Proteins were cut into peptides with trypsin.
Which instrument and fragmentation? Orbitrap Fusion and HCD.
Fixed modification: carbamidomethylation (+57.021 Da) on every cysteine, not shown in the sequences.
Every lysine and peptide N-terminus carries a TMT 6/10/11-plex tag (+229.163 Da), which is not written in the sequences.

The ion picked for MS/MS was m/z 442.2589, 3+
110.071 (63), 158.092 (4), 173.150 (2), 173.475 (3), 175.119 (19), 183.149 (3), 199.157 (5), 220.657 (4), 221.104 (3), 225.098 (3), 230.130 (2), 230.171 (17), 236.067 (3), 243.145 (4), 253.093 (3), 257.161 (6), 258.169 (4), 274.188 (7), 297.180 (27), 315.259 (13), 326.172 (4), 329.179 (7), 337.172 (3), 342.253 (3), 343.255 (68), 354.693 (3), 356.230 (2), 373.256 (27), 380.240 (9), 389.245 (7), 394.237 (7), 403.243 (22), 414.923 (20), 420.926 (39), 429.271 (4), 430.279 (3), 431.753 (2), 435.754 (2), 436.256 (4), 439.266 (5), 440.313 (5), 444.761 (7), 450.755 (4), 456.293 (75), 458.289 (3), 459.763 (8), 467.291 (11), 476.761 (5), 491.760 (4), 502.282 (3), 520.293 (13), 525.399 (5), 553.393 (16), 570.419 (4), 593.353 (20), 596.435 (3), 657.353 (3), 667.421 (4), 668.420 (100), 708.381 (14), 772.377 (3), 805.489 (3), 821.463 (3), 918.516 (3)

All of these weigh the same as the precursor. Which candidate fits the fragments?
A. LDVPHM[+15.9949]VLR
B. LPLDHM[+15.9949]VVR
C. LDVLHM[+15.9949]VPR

Option: B; peptide: LPLDHM[+15.9949]VVR. Matches (b and y ions) = 4 for A, 14 for B and 4 for C.

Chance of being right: 99%
Assigned peaks:
175.12: y(1) +R
274.19: y(2) +V
373.26: y(3) +V
520.29: y(4) +M[+15.9949]
657.35: y(5) +H
329.18: y(5)^2+
772.38: y(6) +D
491.76: y(8)^2+ +PL
343.26: b(1) +L
440.31: b(2) +P
553.39: b(3) +L
668.42: b(4) +D
403.24: b(5)^2+ +H
476.76: b(6)^2+ +M[+15.9949]
158.09: y(1)-17
257.16: y(2)-17
356.23: y(3)-17
456.29: y(4)-64
502.28: y(4)-18
593.35: y(5)-64
297.18: y(5)-64^2+
708.38: y(6)-64
821.46: y(7)-64
918.52: y(8)-64
459.76: y(8)-64^2+
394.24: b(5)-18^2+
315.26: a(1)
525.40: a(3)
420.93: prec-64^3+
436.26: prec-18^3+
225.10: internal DH-28
253.09: internal DH
326.17: internal PLD
110.07: immonium H
230.17: intact tag